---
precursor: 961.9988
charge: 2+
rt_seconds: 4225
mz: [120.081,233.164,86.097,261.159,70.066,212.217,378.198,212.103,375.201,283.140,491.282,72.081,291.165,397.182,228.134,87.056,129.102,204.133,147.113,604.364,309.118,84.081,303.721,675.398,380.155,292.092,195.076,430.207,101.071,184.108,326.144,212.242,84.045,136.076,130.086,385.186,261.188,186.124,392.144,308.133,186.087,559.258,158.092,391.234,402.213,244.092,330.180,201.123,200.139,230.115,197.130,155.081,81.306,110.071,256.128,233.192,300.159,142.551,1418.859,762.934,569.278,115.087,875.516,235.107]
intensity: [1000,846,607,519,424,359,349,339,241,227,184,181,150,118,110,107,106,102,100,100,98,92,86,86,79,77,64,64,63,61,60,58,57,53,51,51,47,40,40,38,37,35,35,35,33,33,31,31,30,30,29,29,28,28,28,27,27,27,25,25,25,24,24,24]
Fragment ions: y1+ +K = 147.11 | y2+ +G = 204.13 | y3+ +S = 291.17 | y4+ +S = 378.20 | y5+ +L = 491.28 | y6+ +L = 604.36 | y7+ +A = 675.40 | y9+ +SL = 875.52 | b2+ +FI = 261.16 | b3+ +N = 375.20 | y1-H2O+ = 129.10 | y1-NH3+ = 130.09 | y2-H2O+ = 186.12 | a2+ = 233.16 | int NA-CO = 158.09 | int NP-CO = 184.11 | int NA = 186.09 | int IN-CO = 200.14 | int SL = 201.12 | int NP = 212.10 | int IN = 228.13 | int PNA = 283.14 | int NPN = 326.14 | int FED = 392.14 | int NPNA = 397.18 | int PNAF = 430.21 | Imm-P = 70.07 | Imm-E-H2O = 84.05 | Imm-K-NH3 = 84.08 | Imm-L/I = 86.10 | Imm-N = 87.06 | Imm-F = 120.08
Likeliest peptide: FINPNAFEDSLALLSSGK, probability 99%
Calculated mass: 1921.9785 Da
Error: +2.3 ppm
Matched intensity: 78%
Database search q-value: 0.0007
Source protein: Threonine dehydrogenase or Mannitol dehydrogenase (Mdh) (FTRO_0013510, A0A3F3GZ18)
Protein positions: 282-299
Observed mass: 1921.983 Da
Cleavage: one end was not made by the enzyme
Residues the ladder does not order: F1-I2, P4-D9, S10-L11

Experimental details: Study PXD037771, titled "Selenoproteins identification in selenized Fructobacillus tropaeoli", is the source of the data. The sample material stems from Fructobacillus tropaeoli. Conditions of this sample: strain: CRL 2034; material: cell-free extract; medium: MRSf; time: 24 h growth; extract: size-exclusion chromatography selenium peak fraction, trypsin digest. Enzyme: trypsin. MS2 spectra: HCD, acquired on Q Exactive HF.